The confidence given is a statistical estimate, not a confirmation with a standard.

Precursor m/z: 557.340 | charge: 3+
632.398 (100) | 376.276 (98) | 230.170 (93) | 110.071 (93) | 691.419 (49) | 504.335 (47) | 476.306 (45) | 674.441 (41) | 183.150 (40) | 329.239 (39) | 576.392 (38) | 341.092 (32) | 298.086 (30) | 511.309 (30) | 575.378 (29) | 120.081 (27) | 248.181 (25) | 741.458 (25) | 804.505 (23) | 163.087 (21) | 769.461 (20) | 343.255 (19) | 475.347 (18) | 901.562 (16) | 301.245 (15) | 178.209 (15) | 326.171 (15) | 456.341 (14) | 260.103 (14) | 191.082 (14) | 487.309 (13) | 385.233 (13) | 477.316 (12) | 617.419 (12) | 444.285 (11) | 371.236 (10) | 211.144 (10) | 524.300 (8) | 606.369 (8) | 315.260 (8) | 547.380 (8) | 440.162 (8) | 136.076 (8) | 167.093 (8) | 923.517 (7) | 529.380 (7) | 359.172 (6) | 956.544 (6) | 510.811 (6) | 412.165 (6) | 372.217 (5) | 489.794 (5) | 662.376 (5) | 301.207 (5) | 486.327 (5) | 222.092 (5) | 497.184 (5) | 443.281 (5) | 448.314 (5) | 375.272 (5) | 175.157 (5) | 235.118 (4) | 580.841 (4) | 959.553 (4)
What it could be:
1. (+229.16)-VFVGHPLDTVK(+229.16) | 99%
Mods: a TMT 6/10/11-plex tag on the N-terminus and a TMT 6/10/11-plex tag on K11
Chemical formula: C73[13C]8H130N16[15N]2O19
Bond coverage: 10 of 10
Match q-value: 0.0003
Cleavage: one end was not made by the enzyme
Residues the ladder does not order: none
Peak annotations: 632.398: b4, 376.276: y1, 230.170: intact tag, 110.071: imm. H, 691.419: y4, 476.306: b2, 183.150: internal-PL-CO, 329.239: b1, 576.392: y3, 575.378: b3, 120.081: imm. F, 741.458: a5, 804.505: y5, 769.461: b5, 475.347: y2, 901.562: y6, 301.245: a1, 326.171: internal-PLD, 385.233: b5++, 211.144: internal-PL, 547.380: a3, 510.811: y7-H2O++, 448.314: a2, 235.118: internal-HP

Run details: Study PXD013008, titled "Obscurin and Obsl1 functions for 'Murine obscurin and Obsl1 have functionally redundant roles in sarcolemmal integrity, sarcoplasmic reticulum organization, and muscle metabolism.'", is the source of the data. This one is from Mus musculus. Sample conditions: run type: fraction series; material: soleus muscle. Digestion was done with trypsin. Mass spectrometer LTQ Orbitrap Elite, fragmentation HCD.